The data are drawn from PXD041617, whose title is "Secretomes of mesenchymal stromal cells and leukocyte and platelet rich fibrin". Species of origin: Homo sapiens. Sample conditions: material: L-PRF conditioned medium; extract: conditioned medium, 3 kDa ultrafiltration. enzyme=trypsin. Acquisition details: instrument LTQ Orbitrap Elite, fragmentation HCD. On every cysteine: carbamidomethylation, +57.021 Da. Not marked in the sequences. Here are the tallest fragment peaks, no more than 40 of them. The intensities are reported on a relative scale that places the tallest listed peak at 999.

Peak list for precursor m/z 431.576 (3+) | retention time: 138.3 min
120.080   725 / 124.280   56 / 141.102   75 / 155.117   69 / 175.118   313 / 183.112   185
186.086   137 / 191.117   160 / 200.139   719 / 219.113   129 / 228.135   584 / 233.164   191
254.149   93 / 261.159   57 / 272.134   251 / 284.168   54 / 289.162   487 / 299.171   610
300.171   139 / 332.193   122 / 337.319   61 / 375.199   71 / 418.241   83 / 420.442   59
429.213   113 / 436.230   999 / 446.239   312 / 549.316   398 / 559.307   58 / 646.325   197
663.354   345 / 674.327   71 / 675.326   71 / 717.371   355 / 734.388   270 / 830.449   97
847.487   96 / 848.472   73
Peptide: NLAFIANLFNR (firm)
Mods: none
Bond coverage: 9 of 10
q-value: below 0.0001
Neutral mass: 1291.706 Da
Cleavage: one end was not made by the enzyme
Residues the ladder does not order: N1-L2
Peak assignments:
120.080   725 [Imm-F] / 124.280   56 [unknown] / 141.102   75 [unknown] / 155.117   69 [unknown] / 175.118   313 [y1] / 183.112   185 [unknown]
186.086   137 [AN internal] / 191.117   160 [AF-28 internal] / 200.139   719 [a2] / 219.113   129 [AF internal] / 228.135   584 [b2] / 233.164   191 [FI-28 internal]
254.149   93 [unknown] / 261.159   57 [FI internal] / 272.134   251 [y2-17] / 284.168   54 [unknown] / 289.162   487 [y2] / 299.171   610 [b3]
300.171   139 [unknown] / 332.193   122 [unknown] / 337.319   61 [unknown] / 375.199   71 [unknown] / 418.241   83 [a4] / 420.442   59 [unknown]
429.213   113 [b4-17] / 436.230   999 [y3] / 446.239   312 [b4] / 549.316   398 [y4] / 559.307   58 [unknown] / 646.325   197 [y5-17]
663.354   345 [y5] / 674.327   71 [unknown] / 675.326   71 [unknown] / 717.371   355 [y6-17] / 734.388   270 [y6] / 830.449   97 [y7-17]
847.487   96 [y7] / 848.472   73 [unknown]